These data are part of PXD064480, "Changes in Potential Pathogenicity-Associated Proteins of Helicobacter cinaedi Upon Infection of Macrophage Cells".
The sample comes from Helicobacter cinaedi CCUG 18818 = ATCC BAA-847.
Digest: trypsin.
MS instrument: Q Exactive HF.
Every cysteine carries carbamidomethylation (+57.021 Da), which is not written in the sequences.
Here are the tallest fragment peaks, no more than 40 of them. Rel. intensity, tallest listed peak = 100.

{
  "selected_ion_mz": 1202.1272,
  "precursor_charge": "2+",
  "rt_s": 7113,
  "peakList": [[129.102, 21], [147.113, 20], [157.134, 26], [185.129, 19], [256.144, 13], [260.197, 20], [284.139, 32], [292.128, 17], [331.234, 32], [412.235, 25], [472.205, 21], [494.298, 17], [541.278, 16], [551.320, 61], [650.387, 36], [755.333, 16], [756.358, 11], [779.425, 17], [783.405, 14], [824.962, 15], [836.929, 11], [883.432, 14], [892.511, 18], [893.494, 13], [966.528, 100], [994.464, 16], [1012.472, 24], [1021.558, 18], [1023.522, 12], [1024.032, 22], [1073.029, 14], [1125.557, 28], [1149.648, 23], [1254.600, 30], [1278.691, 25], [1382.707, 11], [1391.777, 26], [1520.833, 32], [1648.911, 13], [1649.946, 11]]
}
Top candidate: ALGDDPWKEIEKELEVGYAIK
Conf.: 0.99
PTMs: none; Mass error: +1.2 ppm; Matched intensity: 94%; Protein's organism: Helicobacter cinaedi; Neutral mass: 2402.240 Da
Annotated peaks: y16++ = 966.528, y5 = 551.320, y6 = 650.387, PW internal = 284.139, y3 = 331.234, y13 = 1520.833, b11 = 1254.600, b10 = 1125.557, a2 = 157.134, y12 = 1391.777, y11 = 1278.691, PWK internal = 412.235, b9 = 1012.472, y10 = 1149.648, y17++ = 1024.032, b5 = 472.205, y1-H2O = 129.102, y1 = 147.113, y2 = 260.197, b2 = 185.129, y8 = 892.511, y9 = 1021.558, y4 = 494.298, GYA internal = 292.128, y7 = 779.425, b7 = 755.333, PWKE internal = 541.278, b9-H2O = 994.464, y14++ = 824.962, y18-NH3++ = 1073.029, b8 = 883.432, PWKEIE internal = 783.405, y14 = 1648.911, PW-CO internal = 256.144, b12 = 1382.707